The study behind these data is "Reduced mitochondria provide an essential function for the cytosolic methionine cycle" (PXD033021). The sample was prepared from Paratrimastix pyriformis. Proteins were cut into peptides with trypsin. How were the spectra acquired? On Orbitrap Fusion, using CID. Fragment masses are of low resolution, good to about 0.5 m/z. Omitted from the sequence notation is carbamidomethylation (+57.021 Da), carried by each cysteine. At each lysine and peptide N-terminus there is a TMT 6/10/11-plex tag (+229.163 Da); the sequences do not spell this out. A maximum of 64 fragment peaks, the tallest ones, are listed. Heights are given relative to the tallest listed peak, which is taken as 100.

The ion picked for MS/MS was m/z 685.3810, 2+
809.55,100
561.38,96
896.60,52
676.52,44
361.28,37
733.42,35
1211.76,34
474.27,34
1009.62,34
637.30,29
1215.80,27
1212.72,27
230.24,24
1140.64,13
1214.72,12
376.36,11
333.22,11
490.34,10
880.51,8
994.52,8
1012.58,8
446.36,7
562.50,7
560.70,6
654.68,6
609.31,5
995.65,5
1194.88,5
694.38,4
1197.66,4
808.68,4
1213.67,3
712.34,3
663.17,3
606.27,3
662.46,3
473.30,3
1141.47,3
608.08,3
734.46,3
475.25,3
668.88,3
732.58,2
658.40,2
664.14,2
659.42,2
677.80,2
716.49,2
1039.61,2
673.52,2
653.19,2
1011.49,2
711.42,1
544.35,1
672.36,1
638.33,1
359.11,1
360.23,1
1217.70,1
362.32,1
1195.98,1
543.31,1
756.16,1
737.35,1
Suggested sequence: MLYGDANK, secure, 99%
Elemental formula: C55[13C]8H102N12[15N]2O17S
Calculated monoisotopic mass: 1368.7477 Da
Intensity explained: 65%
Bond coverage: 7 of 7
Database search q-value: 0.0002
Protein: NAD(P) transhydrogenase, mitochondrial (PAPYR_8461, B0F474)
Position in protein: 481-488
Precursor neutral mass: 1368.747 Da
Stretches of unproven order: none
What each peak is:
b5	809.55
y3	561.38
y6	896.60
b1	361.28
y5	733.42
b2	474.27
y7	1009.62
b3	637.30
y1	376.36
a1	333.22
y2	490.34
b6	880.51
b7	994.52
a2	446.36
y3 M+1	562.50
a3	609.31
b7 M+1	995.65
b4	694.38
y2-NH3	473.30
y5 M+1	734.46
b2 M+1	475.25
y4-H2O	658.40
b3 M+1	638.33
b1 M+1	362.32